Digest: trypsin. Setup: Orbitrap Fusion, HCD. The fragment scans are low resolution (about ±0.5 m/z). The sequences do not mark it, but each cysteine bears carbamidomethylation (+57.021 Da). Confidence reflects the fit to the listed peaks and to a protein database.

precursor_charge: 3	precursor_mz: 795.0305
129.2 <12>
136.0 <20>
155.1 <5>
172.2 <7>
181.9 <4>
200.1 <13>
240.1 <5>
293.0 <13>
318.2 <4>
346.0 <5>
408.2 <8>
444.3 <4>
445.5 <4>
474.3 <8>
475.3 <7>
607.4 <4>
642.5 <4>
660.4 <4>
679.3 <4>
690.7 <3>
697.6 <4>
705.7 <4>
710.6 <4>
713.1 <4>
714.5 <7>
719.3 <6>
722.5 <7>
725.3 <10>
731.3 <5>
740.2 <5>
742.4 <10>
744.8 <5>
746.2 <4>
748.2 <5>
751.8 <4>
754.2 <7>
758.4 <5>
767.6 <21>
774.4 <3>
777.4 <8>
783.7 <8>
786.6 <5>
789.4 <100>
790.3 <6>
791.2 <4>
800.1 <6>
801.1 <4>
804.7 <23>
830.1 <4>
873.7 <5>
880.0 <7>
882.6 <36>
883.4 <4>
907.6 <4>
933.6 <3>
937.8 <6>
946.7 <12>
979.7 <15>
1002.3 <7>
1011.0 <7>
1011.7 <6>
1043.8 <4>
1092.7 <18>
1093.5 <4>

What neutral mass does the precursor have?
With 1.00728 as the proton mass, (m/z − 1.00728) × 3 = 2382.070 Da.

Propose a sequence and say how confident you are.
  QAYEQGVETARENANDAQKSSS [0.99]

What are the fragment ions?
mz,ion
136.0,imm(Y)
172.2,a2
200.1,b2
408.2,y4
607.4,y6
758.4,b7-H2O
774.4,b14²⁺
789.4,p-H2O³⁺
804.7,y15²⁺
882.6,y17²⁺
907.6,y9
946.7,y18²⁺
979.7,b18-H2O²⁺
1011.0,y19²⁺
1092.7,y20²⁺

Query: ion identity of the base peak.
Identity of m/z 789.4: p-H2O³⁺ - the whole peptide after loss of water.